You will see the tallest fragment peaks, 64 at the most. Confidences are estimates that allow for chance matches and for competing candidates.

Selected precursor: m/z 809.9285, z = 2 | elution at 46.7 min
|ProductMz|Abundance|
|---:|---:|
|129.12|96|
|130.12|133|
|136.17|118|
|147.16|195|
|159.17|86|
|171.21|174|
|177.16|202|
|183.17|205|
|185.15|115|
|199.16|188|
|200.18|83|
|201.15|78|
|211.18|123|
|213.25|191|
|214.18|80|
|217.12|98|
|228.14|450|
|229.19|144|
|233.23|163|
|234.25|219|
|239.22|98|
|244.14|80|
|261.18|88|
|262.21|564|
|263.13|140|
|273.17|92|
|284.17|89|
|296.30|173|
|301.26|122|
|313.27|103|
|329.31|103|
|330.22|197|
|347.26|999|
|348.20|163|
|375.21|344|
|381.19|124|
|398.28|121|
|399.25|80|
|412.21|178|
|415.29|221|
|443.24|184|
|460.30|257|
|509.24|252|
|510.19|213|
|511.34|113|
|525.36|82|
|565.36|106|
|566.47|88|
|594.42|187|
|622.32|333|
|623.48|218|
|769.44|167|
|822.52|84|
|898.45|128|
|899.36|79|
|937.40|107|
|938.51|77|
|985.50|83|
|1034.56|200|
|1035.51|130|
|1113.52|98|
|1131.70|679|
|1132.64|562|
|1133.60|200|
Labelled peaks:
| m/z | ion |
|---|---|
| 147.16 | y1 +K |
| 234.25 | y2 +S |
| 822.52 | y7 |
| 937.40 | y8 +D |
| 1034.56 | y9 +P |
| 1131.70 | y10 +P |
| 171.21 | b2 +LG |
| 228.14 | b3 +G |
| 375.21 | b4 +F |
| 129.12 | y1-H2O |
| 130.12 | y1-NH3 |
| 217.12 | y2-NH3 |
| 347.26 | a4 |
| 460.30 | a5 or y8-H2O++ |
| 938.51 | y8 iso1 |
| 1035.51 | y9 iso1 |
| 1132.64 | y10 iso1 |
Best match: LGGFLPPDAQIFESK - 99%
Formula: C76H115N17O22
Mass error: +1.4 ppm
Cleavages seen: 9 of 14
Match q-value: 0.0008
Observed mass: 1617.842 Da
Residues the ladder does not order: L1-G2, A9-E13

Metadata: Sample organism: Apis mellifera. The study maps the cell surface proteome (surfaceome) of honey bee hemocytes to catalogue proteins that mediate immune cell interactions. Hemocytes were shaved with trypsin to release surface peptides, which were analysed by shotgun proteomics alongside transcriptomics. Conditions of this sample: material: hemocytes; extract: cell-surface tryptic shaving peptides. Digestion: trypsin. Peptides were fragmented with HCD and the spectra were recorded on Orbitrap Exploris 240. Fragment masses are of low resolution, good to about 0.5 m/z.